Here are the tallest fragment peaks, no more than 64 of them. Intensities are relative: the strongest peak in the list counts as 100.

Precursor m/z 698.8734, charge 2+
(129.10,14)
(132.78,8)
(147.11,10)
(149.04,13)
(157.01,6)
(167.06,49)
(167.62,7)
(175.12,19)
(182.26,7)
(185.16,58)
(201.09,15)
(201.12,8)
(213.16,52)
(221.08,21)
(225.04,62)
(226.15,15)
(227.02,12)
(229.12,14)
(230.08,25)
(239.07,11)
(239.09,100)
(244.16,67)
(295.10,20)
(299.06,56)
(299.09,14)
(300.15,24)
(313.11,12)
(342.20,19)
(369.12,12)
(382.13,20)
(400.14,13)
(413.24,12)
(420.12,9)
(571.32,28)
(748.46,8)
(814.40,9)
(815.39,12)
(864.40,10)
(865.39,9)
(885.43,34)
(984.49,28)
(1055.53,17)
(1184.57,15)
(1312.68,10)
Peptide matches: {"LVEAVADQPGIER": "confident"}
Molecular formula: C60H101N17O21
Calculated mass: 1395.7358 Da
Mass error: -2.5 ppm
Share of listed intensity explained: 32%
Order not shown by the fragments: L1-V2, D7-Q8, P9-E12
Assignments:
  175.12 y1
  185.16 a2
  213.16 b2
  300.15 int VEA
  342.20 b3
  413.24 b4
  571.32 y5
  814.40 y7
  885.43 y8
  984.49 y9
  1055.53 y10
  1184.57 y11

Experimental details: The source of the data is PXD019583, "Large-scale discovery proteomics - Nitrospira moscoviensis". This one is from Nitrospira moscoviensis. The proteins were cleaved with trypsin. MS instrument: Q Exactive.